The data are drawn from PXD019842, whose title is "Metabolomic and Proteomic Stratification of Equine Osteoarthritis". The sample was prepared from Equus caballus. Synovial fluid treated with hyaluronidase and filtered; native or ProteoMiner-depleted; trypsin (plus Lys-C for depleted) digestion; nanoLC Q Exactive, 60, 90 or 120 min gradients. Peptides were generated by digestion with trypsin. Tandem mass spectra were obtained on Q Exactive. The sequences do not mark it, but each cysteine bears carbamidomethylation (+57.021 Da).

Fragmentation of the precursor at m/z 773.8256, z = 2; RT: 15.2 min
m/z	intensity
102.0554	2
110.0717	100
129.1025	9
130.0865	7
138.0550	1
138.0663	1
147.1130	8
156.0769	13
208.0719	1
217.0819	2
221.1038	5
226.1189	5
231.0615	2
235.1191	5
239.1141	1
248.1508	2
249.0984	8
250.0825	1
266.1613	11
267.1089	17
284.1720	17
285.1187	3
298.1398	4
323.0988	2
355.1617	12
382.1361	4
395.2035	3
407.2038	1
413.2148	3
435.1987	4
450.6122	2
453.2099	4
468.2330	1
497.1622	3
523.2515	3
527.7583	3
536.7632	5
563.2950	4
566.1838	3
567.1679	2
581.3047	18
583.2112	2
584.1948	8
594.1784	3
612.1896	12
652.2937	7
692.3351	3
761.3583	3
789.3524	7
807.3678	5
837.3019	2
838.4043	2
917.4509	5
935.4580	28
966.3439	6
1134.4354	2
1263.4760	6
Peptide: DDN[Deamidated]EHPQEPAEHK (near certain, 98%)
Mods: deamidation on N3 | Monoisotopic mass: 1545.6332 Da | Matched intensity: 85% | Bond coverage: 9 of 12 | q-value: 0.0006 | Order not fixed by the main ion series: N3-E4, P9-A10
Peak annotations:
* 102.0554 = imm(E)
* 110.0717 = imm(H)
* 129.1025 = y1-H2O
* 130.0865 = y1-NH3
* 147.1130 = y1
* 226.1189 = internal PQ
* 231.0615 = b2
* 235.1191 = internal HP
* 239.1141 = internal EH-CO
* 249.0984 = internal EH-H2O
* 266.1613 = y2-H2O
* 267.1089 = internal EH
* 284.1720 = y2
* 298.1398 = internal EPA
* 355.1617 = internal PQE
* 382.1361 = internal N[Deamidated]EH
* 395.2035 = y3-H2O
* 413.2148 = y3
* 435.1987 = internal PAEH
* 468.2330 = y8++
* 497.1622 = internal DN[Deamidated]EH
* 523.2515 = internal PQEPA
* 527.7583 = y9-H2O++
* 536.7632 = y9++
* 563.2950 = y5-H2O
* 581.3047 = y5
* 584.1948 = a5
* 594.1784 = b5-H2O
* 612.1896 = b5
* 652.2937 = internal PQEPAE
* 692.3351 = y6-H2O
* 837.3019 = b7
* 838.4043 = y7
* 917.4509 = y8-H2O
* 935.4580 = y8
* 966.3439 = b8
* 1134.4354 = b10
* 1263.4760 = b11